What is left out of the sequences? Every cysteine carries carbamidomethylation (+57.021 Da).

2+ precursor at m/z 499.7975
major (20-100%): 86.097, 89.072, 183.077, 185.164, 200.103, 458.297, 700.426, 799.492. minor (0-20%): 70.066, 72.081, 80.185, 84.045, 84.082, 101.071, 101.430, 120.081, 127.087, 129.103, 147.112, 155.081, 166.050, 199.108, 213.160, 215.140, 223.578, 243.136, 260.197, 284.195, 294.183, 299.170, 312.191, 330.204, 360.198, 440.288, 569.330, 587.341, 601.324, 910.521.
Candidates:
1) AQVLEPTLK 99%
Modifications: none
Calculated mass: 997.5808 Da
Error: -0.3 ppm
Share of listed intensity explained: 84%
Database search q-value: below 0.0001
Neutral mass: 997.580 Da
Peaks accounted for:
mz,ion
147.112,y1
260.197,y2
458.297,y4
587.341,y5
700.426,y6
799.492,y7
200.103,b2
299.170,b3
129.103,y1-18
440.288,y4-18
569.330,y5-18
910.521,y8-17
183.077,b2-17
185.164,int. VL-28
199.108,int. PT
213.160,int. VL
215.140,int. TL
243.136,int. LE
294.183,int. PTL-18
312.191,int. PTL
70.066,imm. P
72.081,imm. V
84.045,imm. E-18
84.082,imm. K-17
86.097,imm. L/I
101.071,imm. Q

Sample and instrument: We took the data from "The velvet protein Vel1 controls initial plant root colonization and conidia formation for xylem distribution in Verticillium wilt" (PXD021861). The sample is from Verticillium dahliae JR2. Recorded for this sample: strain: JR2; material: mycelium; medium: potato dextrose medium; time: 72 h growth; extract: GFP-Trap affinity pull-down. The proteins underwent trypsin digestion. MS instrument: Q Exactive HF. Processing: isotope clusters collapsed and converted to charge 1; other peaks left as measured.